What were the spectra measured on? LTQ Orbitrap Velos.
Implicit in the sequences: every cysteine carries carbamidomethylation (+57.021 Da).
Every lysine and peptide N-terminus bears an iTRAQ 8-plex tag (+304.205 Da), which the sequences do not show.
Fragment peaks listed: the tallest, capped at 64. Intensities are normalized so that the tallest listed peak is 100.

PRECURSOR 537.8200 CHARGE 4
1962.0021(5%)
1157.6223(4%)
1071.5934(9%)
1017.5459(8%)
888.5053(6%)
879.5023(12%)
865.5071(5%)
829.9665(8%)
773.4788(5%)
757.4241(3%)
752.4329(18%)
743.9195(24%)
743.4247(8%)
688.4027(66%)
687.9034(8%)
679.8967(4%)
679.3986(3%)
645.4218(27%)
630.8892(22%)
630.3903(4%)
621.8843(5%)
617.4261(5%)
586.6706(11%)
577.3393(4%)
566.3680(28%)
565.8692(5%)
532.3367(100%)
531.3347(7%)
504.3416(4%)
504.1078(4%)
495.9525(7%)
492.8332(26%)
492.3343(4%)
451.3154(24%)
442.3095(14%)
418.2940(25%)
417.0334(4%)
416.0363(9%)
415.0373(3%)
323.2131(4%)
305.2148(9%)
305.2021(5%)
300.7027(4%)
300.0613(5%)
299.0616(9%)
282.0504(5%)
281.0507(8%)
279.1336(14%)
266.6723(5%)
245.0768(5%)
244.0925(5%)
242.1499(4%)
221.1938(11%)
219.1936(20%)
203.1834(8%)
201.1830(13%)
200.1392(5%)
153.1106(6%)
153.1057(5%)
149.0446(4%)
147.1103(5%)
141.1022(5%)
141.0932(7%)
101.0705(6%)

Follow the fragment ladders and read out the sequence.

With a charge of 4+, the precursor at m/z 537.8200 amounts to 2147.251 Da as a neutral molecule.

b-ion ladder, read starting at the N-terminus, from a single proton (1.007):
b1 418.2940: +417.2867 = L/I with the terminal +304.21
b2 532.3367: +114.0427 = N
b3 645.4218: +113.0851 = L/I
b4 773.4788: +128.0570 = Q
b5 888.5053: +115.0265 = D
b6 1017.5459: +129.0406 = E
MH+ - H2O - last b ion: 1112.70 = an unassigned stretch

From these steps alone: LNLQDE[1112.70]. Any L could be I.

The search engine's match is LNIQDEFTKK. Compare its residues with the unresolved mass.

1112.70 Da is FTK[iTRAQ8plex]K[iTRAQ8plex], whose residues add up to 1112.717.
Its calculated mass is 2147.272 Da, and the precursor gives 2147.251.

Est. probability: 99%
Interpreted peaks: 532.3367: b2; 688.4027: y6^2; 566.3680: y4^2; 645.4218: b3; 492.8332: y3^2; 418.2940: b1; 743.9195: y7-NH3^2; 451.3154: y1; 630.8892: y5^2; 752.4329: y7^2; 442.3095: y2^2; 305.2148: tag ion; 743.4247: y7-H2O^2; 1017.5459: b6; 888.5053: b5; 101.0705: Q immonium; 244.0925: int(QD); 621.8843: y5-H2O^2; 773.4788: b4; 617.4261: a3; 245.0768: int(DE); 679.8967: y6-H2O^2 13C; 242.1499: int(IQ); 504.3416: a2; 679.3986: y6-H2O^2